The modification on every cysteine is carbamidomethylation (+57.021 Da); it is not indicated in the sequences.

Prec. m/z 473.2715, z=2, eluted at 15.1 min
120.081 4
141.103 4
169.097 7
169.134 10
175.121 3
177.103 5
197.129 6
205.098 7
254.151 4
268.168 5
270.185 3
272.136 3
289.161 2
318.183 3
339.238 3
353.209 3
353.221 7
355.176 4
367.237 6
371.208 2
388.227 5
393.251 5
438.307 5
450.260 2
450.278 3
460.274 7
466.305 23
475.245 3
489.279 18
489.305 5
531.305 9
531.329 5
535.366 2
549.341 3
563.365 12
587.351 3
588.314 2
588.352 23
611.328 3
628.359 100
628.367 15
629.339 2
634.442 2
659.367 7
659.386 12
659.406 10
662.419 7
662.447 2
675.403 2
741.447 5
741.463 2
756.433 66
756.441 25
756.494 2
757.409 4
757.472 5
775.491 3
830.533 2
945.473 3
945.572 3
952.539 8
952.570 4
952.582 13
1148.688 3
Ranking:
1. GFIPAWVR - very high, 98%
Calculated monoisotopic mass: 944.5232 Da
Precursor mass error: +5.5 ppm
Explained intensity: 28%
Backbone bonds with an ion: 5 of 7
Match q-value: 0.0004
Measured neutral mass: 944.528 Da
Assignments: 175.121: y1; 460.274: y3; 531.305: y4; 628.359: y5; 741.447: y6; 205.098: b2; 318.183: b3; 611.328: y5-NH3; 177.103: a2; 355.176: internal PAW; 120.081: imm(F)

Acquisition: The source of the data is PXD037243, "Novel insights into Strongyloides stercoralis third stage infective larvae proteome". Species of origin: Strongyloides stercoralis. Digestion protease: trypsin. Recorded on TripleTOF 5600.